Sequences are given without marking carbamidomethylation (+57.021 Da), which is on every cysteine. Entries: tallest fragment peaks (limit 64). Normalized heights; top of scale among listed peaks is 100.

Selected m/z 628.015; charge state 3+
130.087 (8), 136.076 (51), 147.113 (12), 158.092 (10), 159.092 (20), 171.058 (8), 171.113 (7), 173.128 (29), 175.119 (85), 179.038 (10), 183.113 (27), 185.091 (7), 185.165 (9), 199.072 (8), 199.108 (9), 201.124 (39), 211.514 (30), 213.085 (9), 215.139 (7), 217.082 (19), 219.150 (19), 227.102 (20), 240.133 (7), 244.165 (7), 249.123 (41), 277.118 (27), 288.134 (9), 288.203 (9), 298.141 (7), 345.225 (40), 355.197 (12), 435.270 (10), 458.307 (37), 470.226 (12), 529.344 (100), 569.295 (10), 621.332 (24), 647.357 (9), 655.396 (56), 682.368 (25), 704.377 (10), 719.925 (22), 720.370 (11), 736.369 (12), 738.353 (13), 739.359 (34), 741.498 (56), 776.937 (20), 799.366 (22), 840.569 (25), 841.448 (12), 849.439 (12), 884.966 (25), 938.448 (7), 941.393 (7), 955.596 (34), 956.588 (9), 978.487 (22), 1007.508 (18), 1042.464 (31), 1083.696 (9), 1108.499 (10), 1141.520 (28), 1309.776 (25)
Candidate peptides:
1. LSEN[+0.9840]GAPEKDVLVAIGLR	moderate
Observed mass: 1881.023 Da
Explained peaks:
mz,ion
158.092,y1-17
171.113,int. VA
173.128,a2
175.119,y1
183.113,b2-18
199.072,int. SE-18
199.108,int. PE-28
201.124,b2
217.082,int. SE
227.102,int. PE
288.203,y2
298.141,int. APE
345.225,y3
355.197,int. PEK
458.307,y4
470.226,int. PEKD
529.344,y5
569.295,int. PEKDV
655.396,y12(2+)
741.498,y7
776.937,y15(2+)
840.569,y8
841.448,y16(2+)
884.966,y17(2+)
955.596,y9
1042.464,b10
1083.696,y10
1141.520,b11
1309.776,y12

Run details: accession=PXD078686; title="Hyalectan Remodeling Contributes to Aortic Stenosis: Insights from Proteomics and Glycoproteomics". organism=Homo sapiens. Sample conditions: material: aortic valve leaflet; extract: 4 M guanidine hydrochloride extract (core matrisome), deglycosylated. The proteins underwent trypsin digestion. The instrument in this experiment was Q Exactive HF; ions were fragmented by HCD.